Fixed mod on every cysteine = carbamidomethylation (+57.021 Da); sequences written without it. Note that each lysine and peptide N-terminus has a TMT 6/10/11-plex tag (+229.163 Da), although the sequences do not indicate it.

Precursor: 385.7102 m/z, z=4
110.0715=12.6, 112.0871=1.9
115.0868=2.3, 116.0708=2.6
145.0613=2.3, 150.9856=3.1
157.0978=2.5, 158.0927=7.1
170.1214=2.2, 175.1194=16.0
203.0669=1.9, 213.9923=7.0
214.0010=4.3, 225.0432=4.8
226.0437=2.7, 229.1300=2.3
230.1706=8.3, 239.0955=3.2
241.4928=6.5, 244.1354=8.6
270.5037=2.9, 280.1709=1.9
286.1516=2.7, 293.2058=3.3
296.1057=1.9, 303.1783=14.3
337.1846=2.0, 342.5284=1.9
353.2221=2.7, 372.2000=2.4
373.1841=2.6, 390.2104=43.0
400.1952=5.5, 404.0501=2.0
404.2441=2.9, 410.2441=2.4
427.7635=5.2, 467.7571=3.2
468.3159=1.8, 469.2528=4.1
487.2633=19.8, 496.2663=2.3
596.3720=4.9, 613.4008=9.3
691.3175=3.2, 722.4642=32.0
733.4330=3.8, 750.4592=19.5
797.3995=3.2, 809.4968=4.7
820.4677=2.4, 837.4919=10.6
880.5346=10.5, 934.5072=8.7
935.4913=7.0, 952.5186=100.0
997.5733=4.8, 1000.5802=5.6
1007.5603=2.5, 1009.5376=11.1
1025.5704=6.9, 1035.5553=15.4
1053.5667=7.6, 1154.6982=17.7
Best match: RVQHSDTPSGAR
Reliability: 99%
Close rivals: none
Modified residues: only the fixed ones
Formula: C60[13C]4H107N22[15N]O21
Theoretical neutral mass: 1538.8116 Da
Precursor error: +0.0 ppm
Backbone bonds with an ion: 8 of 11
Species: Homo sapiens
Measured neutral mass: 1538.812 Da
Residues the ladder does not order: R1-Q3, G10-A11
Fragment ions:
| m/z | ion |
|---|---|
| 175.1194 | y(1) +R |
| 303.1783 | y(3) +GA |
| 390.2104 | y(4) +S |
| 487.2633 | y(5) +P |
| 244.1354 | y(5)²⁺ |
| 613.4008 | b(3) +RVQ |
| 750.4592 | b(4) +H |
| 837.4919 | b(5) +S |
| 952.5186 | b(6) +D |
| 1053.5667 | b(7) +T |
| 158.0927 | y(1)-NH3 |
| 229.1300 | y(2)-NH3 |
| 286.1516 | y(3)-NH3 |
| 372.2000 | y(4)-H2O |
| 373.1841 | y(4)-NH3 |
| 469.2528 | y(5)-H2O |
| 468.3159 | b(2)-NH3 |
| 596.3720 | b(3)-NH3 |
| 733.4330 | b(4)-NH3 |
| 820.4677 | b(5)-NH3 |
| 410.2441 | b(5)-H2O²⁺ |
| 934.5072 | b(6)-H2O |
| 935.4913 | b(6)-NH3 |
| 467.7571 | b(6)-H2O²⁺ |
| 1035.5553 | b(7)-H2O |
| 722.4642 | a(4) |
| 809.4968 | a(5) |
| 1025.5704 | a(7) |
| 145.0613 | internal-SG |
| 203.0669 | internal-SD |
| 110.0715 | Imm-H |
| 112.0871 | Imm-R-NH3 |
| 230.1706 | whole tag |

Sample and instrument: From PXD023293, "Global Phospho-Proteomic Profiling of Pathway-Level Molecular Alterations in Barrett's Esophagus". The specimen is from Homo sapiens. Protein digestion was performed with trypsin. The mass spectrometer was Q Exactive HF-X. Peaks come from MaxQuant's processed lists, in which most multiply charged fragments are given as 1+.